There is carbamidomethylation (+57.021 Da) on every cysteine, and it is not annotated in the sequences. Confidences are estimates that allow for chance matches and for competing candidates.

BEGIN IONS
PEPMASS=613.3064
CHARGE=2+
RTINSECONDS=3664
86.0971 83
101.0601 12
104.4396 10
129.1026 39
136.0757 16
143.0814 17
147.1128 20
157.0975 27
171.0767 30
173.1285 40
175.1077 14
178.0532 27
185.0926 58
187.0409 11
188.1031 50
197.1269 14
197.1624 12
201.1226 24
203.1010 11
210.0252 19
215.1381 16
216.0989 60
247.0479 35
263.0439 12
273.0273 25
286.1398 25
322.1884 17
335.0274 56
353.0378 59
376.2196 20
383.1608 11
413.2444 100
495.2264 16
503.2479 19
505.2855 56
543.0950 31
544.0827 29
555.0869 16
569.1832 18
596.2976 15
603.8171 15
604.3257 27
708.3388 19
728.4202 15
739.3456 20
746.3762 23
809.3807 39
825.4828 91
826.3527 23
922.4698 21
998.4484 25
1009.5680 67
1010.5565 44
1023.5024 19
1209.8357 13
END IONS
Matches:
1. TTTITNVTSCK: very strong
PTMs: only the fixed ones | Calculated mass: 1224.6020 Da | Cleavages seen: 6 of 10 | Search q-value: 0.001 | Protein match: Kinesin-like protein KAR3 (KAR3, P17119) | Protein positions: 557-567 | Measured neutral mass: 1224.598 Da
Annotation: 86.0971 = imm. L/I; 185.0926 = b2-H2O; 129.1026 = y1-H2O; 809.3807 = y7; 286.1398 = b3-H2O; 922.4698 = y8; 147.1128 = y1; 1023.5024 = y9; 503.2479 = y9-H2O^2; 708.3388 = y6; 495.2264 = y4; 175.1077 = a2; 203.1010 = b2

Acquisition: Species sampled: Saccharomyces cerevisiae. FLAG-tagged Xrn1 interactome affinity purified from yeast, separated by SDS-PAGE, in-gel trypsin digestion, LC-MS/MS on Q Exactive. Sample conditions: treatment: anti-FLAG pull-down (bait Xrn1-FLAG); extract: SDS-PAGE in-gel tryptic digest. Protease: trypsin. Fragmentation by HCD; spectra measured on Q Exactive.